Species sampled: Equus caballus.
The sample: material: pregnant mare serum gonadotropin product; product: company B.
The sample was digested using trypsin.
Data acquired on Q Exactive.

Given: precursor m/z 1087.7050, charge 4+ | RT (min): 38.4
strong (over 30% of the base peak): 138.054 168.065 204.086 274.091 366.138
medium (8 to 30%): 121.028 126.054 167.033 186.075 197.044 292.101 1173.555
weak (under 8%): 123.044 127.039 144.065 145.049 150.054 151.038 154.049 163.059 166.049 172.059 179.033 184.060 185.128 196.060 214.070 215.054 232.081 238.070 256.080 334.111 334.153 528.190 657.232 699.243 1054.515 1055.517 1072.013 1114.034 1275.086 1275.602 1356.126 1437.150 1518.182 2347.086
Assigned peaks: no assignments
Best match: no peptide assigned